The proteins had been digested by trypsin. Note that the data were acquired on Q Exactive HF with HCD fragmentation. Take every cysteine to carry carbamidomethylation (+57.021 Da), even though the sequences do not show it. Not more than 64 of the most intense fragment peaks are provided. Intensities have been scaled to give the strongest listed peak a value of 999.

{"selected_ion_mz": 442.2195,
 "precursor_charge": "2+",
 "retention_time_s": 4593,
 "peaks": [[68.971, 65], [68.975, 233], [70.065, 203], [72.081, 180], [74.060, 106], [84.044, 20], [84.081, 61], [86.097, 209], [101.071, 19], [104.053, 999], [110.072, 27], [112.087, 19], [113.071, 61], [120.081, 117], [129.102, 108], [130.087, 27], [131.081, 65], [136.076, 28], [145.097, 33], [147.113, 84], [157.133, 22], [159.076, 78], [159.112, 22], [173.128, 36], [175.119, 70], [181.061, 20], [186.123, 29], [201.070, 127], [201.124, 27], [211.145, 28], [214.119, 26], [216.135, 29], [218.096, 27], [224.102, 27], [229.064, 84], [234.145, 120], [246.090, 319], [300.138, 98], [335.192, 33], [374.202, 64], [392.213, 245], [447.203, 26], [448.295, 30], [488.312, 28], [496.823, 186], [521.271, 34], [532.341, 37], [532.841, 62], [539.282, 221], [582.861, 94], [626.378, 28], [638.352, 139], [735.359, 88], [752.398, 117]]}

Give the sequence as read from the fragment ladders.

The neutral mass of the precursor (m/z 442.2195, 2+) is 882.424 Da.

y-ion series, C-terminus onward, starting at 19.018 (water plus a proton):
y1 147.113: +128.095 = K
y2 234.145: +87.032 = S
y3 335.192: +101.047 = T
y4 392.213: +57.021 = G
y5 539.282: +147.069 = F
y6 638.352: +99.070 = V
y7 752.398: +114.046 = N
Last y ion to whole peptide (MH+): 131.03 = M

Peptide match MNVFGTSK; calc. mass 882.427 Da.

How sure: very high
Labelled peaks: {"y1": 147.113, "y2": 234.145, "y3": 335.192, "y4": 392.213, "y5": 539.282, "y6": 638.352, "y7": 752.398, "b2": 246.090, "y1-H2O": 129.102, "y1-NH3": 130.087, "y2-H2O": 216.135, "y4-H2O": 374.202, "y5-H2O": 521.271, "b2-NH3": 229.064, "a2": 218.096, "int GT-CO": 131.081, "int GT": 159.076, "int NV-CO": 186.123, "int NV": 214.119, "immonium V": 72.081, "immonium T": 74.060, "immonium K-NH3": 84.081, "immonium M": 104.053, "immonium F": 120.081}